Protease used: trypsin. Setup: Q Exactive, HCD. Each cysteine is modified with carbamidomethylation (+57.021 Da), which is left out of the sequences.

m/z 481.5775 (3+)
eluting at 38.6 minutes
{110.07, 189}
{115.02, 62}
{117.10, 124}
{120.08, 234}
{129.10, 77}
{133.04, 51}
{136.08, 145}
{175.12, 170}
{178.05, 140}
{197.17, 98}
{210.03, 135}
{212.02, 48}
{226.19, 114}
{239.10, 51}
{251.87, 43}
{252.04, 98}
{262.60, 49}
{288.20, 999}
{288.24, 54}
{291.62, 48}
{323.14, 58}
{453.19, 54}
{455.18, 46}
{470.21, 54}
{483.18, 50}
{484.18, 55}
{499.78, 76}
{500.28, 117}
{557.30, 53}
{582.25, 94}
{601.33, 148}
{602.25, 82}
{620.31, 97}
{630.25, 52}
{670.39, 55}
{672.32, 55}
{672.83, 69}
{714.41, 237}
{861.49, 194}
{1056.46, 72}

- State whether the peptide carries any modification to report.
  The answer is no.

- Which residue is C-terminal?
  R (arginine).

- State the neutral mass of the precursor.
  With 1.00728 as the proton mass, (m/z − 1.00728) × 3 = 1441.711 Da.

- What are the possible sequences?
  VCANHFITPDIR (0.99)

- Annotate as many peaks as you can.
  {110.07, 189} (H immonium)
{115.02, 62} (unassigned)
{117.10, 124} (unassigned)
{120.08, 234} (F immonium)
{129.10, 77} (unassigned)
{133.04, 51} (C(cam) immonium)
{136.08, 145} (unassigned)
{175.12, 170} (y1+)
{178.05, 140} (unassigned)
{197.17, 98} (unassigned)
{210.03, 135} (unassigned)
{212.02, 48} (unassigned)
{226.19, 114} (unassigned)
{239.10, 51} (unassigned)
{251.87, 43} (unassigned)
{252.04, 98} (unassigned)
{262.60, 49} (unassigned)
{288.20, 999} (y2+)
{288.24, 54} (unassigned)
{291.62, 48} (b5++)
{323.14, 58} (unassigned)
{453.19, 54} (unassigned)
{455.18, 46} (unassigned)
{470.21, 54} (int(ANHF))
{483.18, 50} (int(CANH))
{484.18, 55} (unassigned)
{499.78, 76} (y8++)
{500.28, 117} (y4+)
{557.30, 53} (unassigned)
{582.25, 94} (b5+)
{601.33, 148} (y5+)
{602.25, 82} (unassigned)
{620.31, 97} (unassigned)
{630.25, 52} (unassigned)
{670.39, 55} (unassigned)
{672.32, 55} (unassigned)
{672.83, 69} (unassigned)
{714.41, 237} (y6+)
{861.49, 194} (y7+)
{1056.46, 72} (unassigned)

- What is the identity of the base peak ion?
  The identity of the m/z 288.20 peak is y2+: the last 2 residues (IR), charge 1+.

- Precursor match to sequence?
  Against the calculated m/z of 481.5785, the error is -2.0 ppm.

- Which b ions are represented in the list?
  b5.